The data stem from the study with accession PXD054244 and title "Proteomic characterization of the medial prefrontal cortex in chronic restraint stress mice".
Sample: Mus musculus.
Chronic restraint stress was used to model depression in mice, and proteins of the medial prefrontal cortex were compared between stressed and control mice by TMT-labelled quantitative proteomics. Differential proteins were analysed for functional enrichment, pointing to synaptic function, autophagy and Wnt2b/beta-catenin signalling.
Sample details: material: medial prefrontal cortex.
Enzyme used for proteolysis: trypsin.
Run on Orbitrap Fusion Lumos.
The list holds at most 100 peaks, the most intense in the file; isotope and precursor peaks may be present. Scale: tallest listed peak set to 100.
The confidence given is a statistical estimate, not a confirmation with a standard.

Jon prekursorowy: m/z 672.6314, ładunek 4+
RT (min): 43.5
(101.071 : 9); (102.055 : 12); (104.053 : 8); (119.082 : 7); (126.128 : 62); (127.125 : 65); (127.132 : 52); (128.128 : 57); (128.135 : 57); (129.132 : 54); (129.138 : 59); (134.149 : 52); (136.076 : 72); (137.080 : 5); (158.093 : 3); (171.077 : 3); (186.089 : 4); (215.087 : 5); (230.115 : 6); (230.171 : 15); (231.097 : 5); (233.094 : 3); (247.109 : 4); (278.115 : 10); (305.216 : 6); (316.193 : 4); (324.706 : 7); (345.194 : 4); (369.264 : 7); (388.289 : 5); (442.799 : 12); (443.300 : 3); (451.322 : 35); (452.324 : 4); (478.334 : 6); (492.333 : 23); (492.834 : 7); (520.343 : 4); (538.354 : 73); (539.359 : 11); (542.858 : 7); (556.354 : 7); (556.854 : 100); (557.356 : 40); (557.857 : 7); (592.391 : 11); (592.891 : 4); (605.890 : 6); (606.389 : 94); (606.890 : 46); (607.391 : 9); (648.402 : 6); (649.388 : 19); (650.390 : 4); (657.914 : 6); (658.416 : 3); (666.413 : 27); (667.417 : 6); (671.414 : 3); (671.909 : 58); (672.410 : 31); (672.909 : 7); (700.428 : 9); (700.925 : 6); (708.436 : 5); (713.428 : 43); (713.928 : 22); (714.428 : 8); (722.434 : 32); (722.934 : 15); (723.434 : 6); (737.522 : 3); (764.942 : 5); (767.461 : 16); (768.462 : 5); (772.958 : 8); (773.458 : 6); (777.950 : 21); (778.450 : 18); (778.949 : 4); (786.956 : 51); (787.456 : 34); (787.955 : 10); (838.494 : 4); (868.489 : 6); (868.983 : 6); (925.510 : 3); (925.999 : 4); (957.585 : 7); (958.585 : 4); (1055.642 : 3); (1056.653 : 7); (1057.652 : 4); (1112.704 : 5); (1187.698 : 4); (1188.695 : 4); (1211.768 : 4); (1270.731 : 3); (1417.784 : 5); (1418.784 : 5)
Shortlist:
1. (+304.21)-K(+304.21)FVEVMTEYNATQSK(+304.21) | 0.99
Modifications: a TMTpro tag on the N-terminus, a TMTpro tag on K1 and a TMTpro tag on K15
Molecular formula: C102[13C]21H198N22[15N]6O35S
Theoretical neutral mass: 2686.4822 Da
Precursor error: +5.3 ppm
Backbone bonds with an ion: 13 of 14
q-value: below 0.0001
Measured neutral mass: 2686.496 Da
Order not shown by the fragments: M6-T7
Peak identities: 101.071 is imm. Q; 102.055 is imm. E; 104.053 is imm. M; 126.128 is tag reporter; 127.125 is tag reporter; 127.132 is tag reporter; 128.128 is tag reporter; 128.135 is tag reporter; 129.132 is tag reporter; 129.138 is tag reporter; 134.149 is tag reporter; 136.076 is imm. Y; 137.080 is imm. Y 13C; 158.093 is NA-CO internal; 186.089 is NA internal; 230.115 is TQ internal; 231.097 is TE internal; 278.115 is YN internal; 305.216 is tag ion; 324.706 is y3-H2O^2+; 369.264 is b1^2+; 442.799 is b2^2+; 443.300 is b2^2+ 13C; 451.322 is y1; 452.324 is y1 13C; 492.333 is b3^2+; 492.834 is b3^2+ 13C; 520.343 is y2-H2O; 538.354 is y2; 539.359 is y2 13C; 556.854 is b4^2+; 557.356 is b4^2+ 13C; 557.857 is b4^2+ 13C2; 606.389 is b5^2+; 606.890 is b5^2+ 13C; 607.391 is b5^2+ 13C2; 648.402 is y3-H2O; 649.388 is y3-NH3; 650.390 is y3-NH3 13C; 666.413 is y3; 667.417 is y3 13C; 713.428 is b7-H2O^2+; 713.928 is b7-H2O^2+ 13C; 714.428 is b7-H2O^2+ 13C2; 722.434 is b7^2+; 722.934 is b7^2+ 13C; 723.434 is b7^2+ 13C2; 737.522 is b1; 767.461 is y4; 768.462 is y4 13C; 777.950 is b8-H2O^2+; 778.450 is b8-H2O^2+ 13C; 778.949 is b8-H2O^2+ 13C2; 786.956 is b8^2+; 787.456 is b8^2+ 13C; 787.955 is b8^2+ 13C2; 838.494 is y5; 868.489 is b9^2+; 868.983 is b9^2+ 13C; 925.510 is b10^2+; 1112.704 is b4; 1211.768 is b5